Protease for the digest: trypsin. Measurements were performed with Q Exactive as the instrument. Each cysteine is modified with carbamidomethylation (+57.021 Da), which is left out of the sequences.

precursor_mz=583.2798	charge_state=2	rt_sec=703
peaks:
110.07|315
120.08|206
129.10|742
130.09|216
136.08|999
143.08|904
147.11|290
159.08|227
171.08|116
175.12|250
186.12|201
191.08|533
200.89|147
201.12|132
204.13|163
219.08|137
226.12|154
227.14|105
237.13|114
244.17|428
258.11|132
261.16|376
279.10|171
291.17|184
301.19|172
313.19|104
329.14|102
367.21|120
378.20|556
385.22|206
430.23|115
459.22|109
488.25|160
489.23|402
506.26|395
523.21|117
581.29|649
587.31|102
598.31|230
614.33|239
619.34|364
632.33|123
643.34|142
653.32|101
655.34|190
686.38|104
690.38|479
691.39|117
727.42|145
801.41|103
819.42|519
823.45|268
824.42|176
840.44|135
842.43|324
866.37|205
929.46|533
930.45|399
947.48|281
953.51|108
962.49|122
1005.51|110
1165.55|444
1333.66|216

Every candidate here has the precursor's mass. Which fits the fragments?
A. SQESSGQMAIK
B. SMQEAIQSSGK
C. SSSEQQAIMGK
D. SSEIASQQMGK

The answer is SMQEAIQSSGK, option B.

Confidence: 99%
Fragment matches: 129.10 y_1-H2O; 378.20 y_4; 191.08 a_2; 819.42 y_8; 690.38 y_7; 1165.55 prec; 489.23 y_5-NH3; 930.45 y_9-NH3; 506.26 y_5; 619.34 y_6; 147.11 y_1; 947.48 y_9; 130.09 y_1-NH3; 186.12 y_2-H2O; 291.17 y_3; 204.13 y_2; 488.25 y_5-H2O; 219.08 b_2; 313.19 internal AIQ; 801.41 y_8-H2O; 329.14 internal QEA